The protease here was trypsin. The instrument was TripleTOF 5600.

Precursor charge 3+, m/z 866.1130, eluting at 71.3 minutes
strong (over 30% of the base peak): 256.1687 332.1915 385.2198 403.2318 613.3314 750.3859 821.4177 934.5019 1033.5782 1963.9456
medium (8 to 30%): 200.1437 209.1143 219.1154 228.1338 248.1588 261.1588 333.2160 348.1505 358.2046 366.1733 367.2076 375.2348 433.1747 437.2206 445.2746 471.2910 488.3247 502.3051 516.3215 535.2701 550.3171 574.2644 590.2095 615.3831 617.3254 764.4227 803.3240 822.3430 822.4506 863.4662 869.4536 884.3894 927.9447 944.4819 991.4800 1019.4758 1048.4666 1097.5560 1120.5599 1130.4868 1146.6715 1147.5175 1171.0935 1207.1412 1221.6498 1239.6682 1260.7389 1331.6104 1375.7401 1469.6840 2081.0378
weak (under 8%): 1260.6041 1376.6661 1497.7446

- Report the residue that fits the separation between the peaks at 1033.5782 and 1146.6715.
  Here the gap is 113.0933, a match for leucine or isoleucine (L/I) with its residue mass of 113.0841.

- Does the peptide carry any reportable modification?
  No modifications to list.

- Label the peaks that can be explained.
  248.1588 (y2+) | 385.2198 (y3+) | 613.3314 (y5+) | 750.3859 (y6+) | 821.4177 (y7+) | 934.5019 (y8+) | 1033.5782 (y9+) | 1146.6715 (y10+) | 1375.7401 (y12+) | 991.4800 (y17++) | 2081.0378 (y18+) | 1097.5560 (y19++) | 1171.0935 (y20++) | 256.1687 (b3+) | 403.2318 (b4+) | 516.3215 (b5+) | 615.3831 (b6+) | 367.2076 (y3-H2O+) | 1963.9456 (y17-H2O+) | 488.3247 (a5+) | 228.1338 (internal VQ) | 261.1588 (internal FL)

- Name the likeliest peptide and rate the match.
  ALAFLVQEGYEDNIVIAHDIHTK
Conf.: high

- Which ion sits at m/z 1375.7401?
  m/z 1375.7401 is assigned as y12+, that is, the last 12 residues (DNIVIAHDIHTK), charge 1+.